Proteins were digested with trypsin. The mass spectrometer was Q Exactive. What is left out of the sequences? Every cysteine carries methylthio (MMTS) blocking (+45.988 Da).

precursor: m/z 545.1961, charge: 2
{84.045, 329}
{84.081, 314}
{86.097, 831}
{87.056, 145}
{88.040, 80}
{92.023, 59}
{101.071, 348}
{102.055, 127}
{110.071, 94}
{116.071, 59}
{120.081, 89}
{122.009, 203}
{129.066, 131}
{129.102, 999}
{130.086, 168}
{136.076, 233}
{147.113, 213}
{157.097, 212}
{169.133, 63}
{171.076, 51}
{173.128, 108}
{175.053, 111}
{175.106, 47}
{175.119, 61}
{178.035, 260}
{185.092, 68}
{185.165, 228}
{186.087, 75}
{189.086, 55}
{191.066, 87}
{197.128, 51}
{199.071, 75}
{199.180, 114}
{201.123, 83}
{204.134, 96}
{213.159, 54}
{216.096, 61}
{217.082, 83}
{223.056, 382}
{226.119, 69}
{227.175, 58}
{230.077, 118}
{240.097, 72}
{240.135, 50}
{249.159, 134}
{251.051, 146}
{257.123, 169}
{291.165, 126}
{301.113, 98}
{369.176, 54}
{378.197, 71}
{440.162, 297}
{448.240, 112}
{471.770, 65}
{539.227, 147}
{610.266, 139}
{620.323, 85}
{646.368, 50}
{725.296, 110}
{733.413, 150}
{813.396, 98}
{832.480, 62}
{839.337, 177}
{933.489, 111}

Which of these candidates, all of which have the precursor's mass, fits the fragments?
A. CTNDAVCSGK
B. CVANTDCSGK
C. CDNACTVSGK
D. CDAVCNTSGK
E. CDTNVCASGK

CTNDAVCSGK (A). Per candidate, the matched b and y ions number 9 for A, 4 for B, 3 for C, 3 for D and 4 for E.

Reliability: 0.99
Explained peaks:
129.102 y1-18
223.056 a2
84.081 imm. K-17
440.162 y4
147.113 y1
122.009 a1
839.337 y8
130.086 y1-17
539.227 y5
251.051 b2
87.056 imm. N
610.266 y6
291.165 y3
725.296 y7
301.113 internal NDA
204.134 y2
88.040 imm. D